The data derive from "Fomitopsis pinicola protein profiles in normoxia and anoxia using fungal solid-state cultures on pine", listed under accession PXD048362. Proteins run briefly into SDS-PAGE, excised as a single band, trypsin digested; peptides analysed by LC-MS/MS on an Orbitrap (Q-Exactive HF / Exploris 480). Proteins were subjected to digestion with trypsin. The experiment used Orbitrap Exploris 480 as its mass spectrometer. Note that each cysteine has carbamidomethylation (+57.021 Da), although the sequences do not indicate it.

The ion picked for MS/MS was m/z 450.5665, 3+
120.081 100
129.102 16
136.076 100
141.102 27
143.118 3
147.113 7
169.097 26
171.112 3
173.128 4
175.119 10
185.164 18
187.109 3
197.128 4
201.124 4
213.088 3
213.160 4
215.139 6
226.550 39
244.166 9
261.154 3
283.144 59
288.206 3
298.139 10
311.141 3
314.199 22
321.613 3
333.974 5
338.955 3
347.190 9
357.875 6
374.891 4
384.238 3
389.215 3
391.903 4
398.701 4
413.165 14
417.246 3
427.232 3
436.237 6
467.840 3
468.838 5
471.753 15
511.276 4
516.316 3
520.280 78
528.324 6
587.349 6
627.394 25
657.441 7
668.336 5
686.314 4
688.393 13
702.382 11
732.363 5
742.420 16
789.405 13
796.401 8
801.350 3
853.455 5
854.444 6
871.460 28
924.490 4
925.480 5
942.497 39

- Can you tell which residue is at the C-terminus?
  Lysine, symbol K.

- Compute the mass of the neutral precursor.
  M = (m/z − 1.00728) × 3 = 1348.678 Da.

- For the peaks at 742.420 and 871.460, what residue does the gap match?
  Spacing 129.040 -> glutamate (E), residue mass 129.043.

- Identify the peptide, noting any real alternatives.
  FYPAEDVRQPK
Assignment confidence: confident, 99%
Could also be: none close

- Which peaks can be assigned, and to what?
  120.08: imm(F); 129.10: y1-H2O; 136.08: imm(Y); 141.10: internal PA-CO; 147.11: y1; 169.10: internal PA; 244.17: y2; 283.14: a2; 298.14: internal PAE; 311.14: b2; 314.20: y5²⁺; 347.19: y9³⁺; 384.24: internal VRQ; 413.17: internal PAED; 427.23: y7-H2O²⁺; 436.24: y7²⁺; 471.75: y8²⁺; 511.28: y9-H2O²⁺; 520.28: y9²⁺; 528.32: y4; 627.39: y5; 668.34: internal PAEDVR; 742.42: y6; 853.46: y7-H2O; 854.44: y7-NH3; 871.46: y7; 924.49: y8-H2O; 925.48: y8-NH3; 942.50: y8